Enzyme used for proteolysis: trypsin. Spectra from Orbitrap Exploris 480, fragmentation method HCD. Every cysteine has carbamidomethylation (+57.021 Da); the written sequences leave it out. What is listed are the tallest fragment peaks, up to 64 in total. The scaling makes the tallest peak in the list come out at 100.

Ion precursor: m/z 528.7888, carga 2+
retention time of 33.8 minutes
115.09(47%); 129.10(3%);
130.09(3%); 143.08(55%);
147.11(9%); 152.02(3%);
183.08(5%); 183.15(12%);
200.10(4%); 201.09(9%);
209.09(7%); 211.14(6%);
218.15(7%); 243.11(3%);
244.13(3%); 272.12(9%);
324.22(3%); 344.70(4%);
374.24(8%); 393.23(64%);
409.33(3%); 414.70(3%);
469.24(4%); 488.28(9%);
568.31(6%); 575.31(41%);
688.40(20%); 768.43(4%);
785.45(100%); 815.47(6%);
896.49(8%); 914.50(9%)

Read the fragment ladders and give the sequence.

Precursor (2+) at m/z 528.7888: neutral mass 1055.563 Da.

Series: y; read from: C-terminus; start: water plus a proton (19.018):
y1 147.11: +128.09 = K
y2 218.15: +71.04 = A
y ion 374.24: +156.09 = a gap (could be R, or G + V, in either order)
y ion 488.28: +114.04 = N
y ion 575.31: +87.03 = S
y ion 688.40: +113.09 = L/I
y ion 785.45: +97.05 = P
y ion 914.50: +129.05 = E
Final y -> MH+: 142.07 = tentatively A + A

With a proton (1.007) as the starting point, the b ladder from the N-terminus reads:
b2 143.08: +142.07 = tentatively A + A
b3 272.12: +129.04 = E

Combined: <142.07>EPLSN<156.09>AK. These steps give only the mass of each gap. Any L could be I.

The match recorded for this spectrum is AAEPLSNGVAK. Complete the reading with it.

The gap of 142.07 is AA, calculated 142.074.
The gap of 156.09 is GV, calculated 156.090.
Its calculated mass is 1055.561 Da, and the precursor gives 1055.563.

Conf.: firm
Annotated peaks:
y1+	147.11
y2+	218.15
y4+	374.24
y5+	488.28
y6+	575.31
y7+	688.40
y7++	344.70
y8+	785.45
y8++	393.23
y9+	914.50
b2+	143.08
b3+	272.12
y1-H2O+	129.10
y1-NH3+	130.09
y8-NH3+	768.43
y9-H2O+	896.49
a2+	115.09
a3+	244.13
internal-AE-H2O	183.08
internal-PL-CO	183.15
internal-AE	201.09
internal-PL	211.14
internal-PLSNG	469.24